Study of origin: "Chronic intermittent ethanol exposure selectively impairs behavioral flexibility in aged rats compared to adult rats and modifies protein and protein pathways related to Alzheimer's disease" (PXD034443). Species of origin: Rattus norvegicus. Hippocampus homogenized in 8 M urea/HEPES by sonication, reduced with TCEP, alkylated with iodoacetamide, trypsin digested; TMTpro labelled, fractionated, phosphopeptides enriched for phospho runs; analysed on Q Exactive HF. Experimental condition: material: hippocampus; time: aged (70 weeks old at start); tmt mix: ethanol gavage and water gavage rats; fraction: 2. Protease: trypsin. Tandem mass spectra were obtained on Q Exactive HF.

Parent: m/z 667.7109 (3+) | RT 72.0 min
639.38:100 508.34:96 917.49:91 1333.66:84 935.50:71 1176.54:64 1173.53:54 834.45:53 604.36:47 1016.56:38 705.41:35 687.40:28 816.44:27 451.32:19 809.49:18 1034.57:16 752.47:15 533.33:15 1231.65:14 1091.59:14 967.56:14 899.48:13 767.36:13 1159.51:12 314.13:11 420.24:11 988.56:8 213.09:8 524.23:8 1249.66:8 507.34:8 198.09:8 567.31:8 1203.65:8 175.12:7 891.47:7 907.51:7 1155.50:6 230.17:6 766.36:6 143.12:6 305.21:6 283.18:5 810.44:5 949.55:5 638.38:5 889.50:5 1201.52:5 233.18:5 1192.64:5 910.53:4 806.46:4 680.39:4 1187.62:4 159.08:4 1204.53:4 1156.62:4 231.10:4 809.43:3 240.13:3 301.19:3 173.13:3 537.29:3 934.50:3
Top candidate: [+304.2071]-DIATETVGTGIMGK[+304.2071]
Probability correct: 99%
Modifications: a TMTpro tag on the N-terminus and a TMTpro tag on K14
Molecular formula: C74[13C]14H151N17[15N]4O28S
Calculated monoisotopic mass: 2000.1109 Da
Error: -0.0 ppm
Matched intensity: 66%
Backbone bonds with an ion: 13 of 13
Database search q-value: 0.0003
Protein match: Inositol polyphosphate 5-phosphatase OCRL (Ocrl, D3ZGS3)
Matched peaks:
159.08	internal GT
213.09	internal TE-H2O
231.10	internal TE
305.21	tag ion
420.24	b1
451.32	y1
508.34	y2
533.33	b2
604.36	b3
639.38	y3
687.40	b4-H2O
705.41	b4
752.47	y4
806.46	a5
809.49	y5
816.44	b5-H2O
834.45	b5
907.51	a6
910.53	y6
917.49	b6-H2O
935.50	b6
949.55	y7-H2O
967.56	y7
1016.56	b7-H2O
1034.57	b7
1091.59	b8
1192.64	b9
1231.65	b10-H2O
1249.66	b10